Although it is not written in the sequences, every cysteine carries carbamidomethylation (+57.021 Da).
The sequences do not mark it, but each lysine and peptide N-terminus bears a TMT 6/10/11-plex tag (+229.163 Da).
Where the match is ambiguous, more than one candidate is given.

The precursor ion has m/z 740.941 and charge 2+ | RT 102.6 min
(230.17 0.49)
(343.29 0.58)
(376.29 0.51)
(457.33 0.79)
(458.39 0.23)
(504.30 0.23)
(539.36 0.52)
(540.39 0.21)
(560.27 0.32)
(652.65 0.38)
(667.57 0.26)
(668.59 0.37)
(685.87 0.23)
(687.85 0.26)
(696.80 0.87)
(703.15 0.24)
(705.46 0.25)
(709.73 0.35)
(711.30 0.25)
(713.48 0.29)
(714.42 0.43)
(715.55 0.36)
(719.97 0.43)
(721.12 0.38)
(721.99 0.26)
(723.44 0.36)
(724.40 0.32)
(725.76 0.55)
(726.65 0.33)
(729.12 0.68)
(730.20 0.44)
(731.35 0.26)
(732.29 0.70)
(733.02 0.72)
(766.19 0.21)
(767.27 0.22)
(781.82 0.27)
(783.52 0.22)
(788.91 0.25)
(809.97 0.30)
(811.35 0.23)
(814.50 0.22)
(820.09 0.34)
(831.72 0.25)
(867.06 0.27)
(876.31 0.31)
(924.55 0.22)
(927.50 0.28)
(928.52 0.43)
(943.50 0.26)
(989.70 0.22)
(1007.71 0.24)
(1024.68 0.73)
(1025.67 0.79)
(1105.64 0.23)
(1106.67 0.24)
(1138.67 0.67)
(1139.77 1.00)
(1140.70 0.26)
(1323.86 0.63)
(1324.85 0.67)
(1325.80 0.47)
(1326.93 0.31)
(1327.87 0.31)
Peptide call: INPTSSLYK
Reliability: secure
Mods: only the fixed ones
Calculated monoisotopic mass: 1479.8703 Da
Share of listed intensity explained: 23%
Taxon: Homo sapiens
Annotation: 343.29 is b(1); 376.29 is y(1); 457.33 is b(2); 458.39 is b(2) M+1; 539.36 is y(2); 540.39 is y(2) M+1; 732.29 is precursor-H2O++; 924.55 is b(7)-H2O; 927.50 is y(6); 1024.68 is y(7); 1105.64 is b(8); 1138.67 is y(8)

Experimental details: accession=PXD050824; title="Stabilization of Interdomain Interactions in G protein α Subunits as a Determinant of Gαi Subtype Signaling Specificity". The sample material stems from Homo sapiens. Digestion: trypsin. Instrument: Orbitrap Fusion; fragmentation: CID. The fragment scans are low resolution (about ±0.5 m/z).